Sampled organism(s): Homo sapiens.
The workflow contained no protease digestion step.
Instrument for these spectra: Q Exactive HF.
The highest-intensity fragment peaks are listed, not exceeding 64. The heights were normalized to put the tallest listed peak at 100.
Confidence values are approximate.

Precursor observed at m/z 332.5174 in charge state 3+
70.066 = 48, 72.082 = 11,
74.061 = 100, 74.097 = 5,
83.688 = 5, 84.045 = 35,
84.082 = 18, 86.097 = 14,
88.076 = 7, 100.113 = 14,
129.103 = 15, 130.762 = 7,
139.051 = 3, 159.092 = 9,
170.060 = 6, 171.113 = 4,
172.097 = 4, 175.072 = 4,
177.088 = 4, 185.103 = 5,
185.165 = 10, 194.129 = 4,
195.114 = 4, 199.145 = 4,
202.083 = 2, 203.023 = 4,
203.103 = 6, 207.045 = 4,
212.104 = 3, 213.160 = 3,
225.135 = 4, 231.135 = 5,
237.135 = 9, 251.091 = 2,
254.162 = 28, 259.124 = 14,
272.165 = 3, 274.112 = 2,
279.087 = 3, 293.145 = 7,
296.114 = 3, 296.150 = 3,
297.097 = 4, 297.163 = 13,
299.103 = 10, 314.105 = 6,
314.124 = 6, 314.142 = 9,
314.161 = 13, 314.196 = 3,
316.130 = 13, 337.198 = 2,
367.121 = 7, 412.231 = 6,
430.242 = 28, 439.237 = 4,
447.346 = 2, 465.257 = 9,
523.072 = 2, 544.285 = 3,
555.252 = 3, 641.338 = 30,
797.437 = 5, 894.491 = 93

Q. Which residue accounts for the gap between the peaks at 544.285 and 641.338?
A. The residue mass of proline (P) is 97.053, which matches the gap of 97.053.

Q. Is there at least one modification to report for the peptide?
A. No, nothing to report.

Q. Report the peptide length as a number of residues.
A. Residues: 9.

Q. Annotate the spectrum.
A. y2 (177.088); y4 (430.242); y5 (544.285); y6 (641.338); y7 (797.437); y8 (894.491); y4-18 (412.231); y8-17^2+ (439.237); b3-18 (337.198); a1 (74.061); a2 (171.113); internal PN (212.104); internal PR (254.162); internal PRPN (465.257); imm(P) (70.066)

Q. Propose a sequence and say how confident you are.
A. TPRPNPRSA [99%]

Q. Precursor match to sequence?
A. By calculation the m/z is 332.5176, which means an error of -0.5 ppm.

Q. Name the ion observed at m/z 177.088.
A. For m/z 177.088, the assignment is y2: the last 2 residues (SA), charge 1+.

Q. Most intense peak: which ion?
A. mz=74.061; ion=a1; description=the first residue (T), charge 1+, minus CO

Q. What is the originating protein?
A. Tuberin (TSC2, P49815), residues 23 to 31.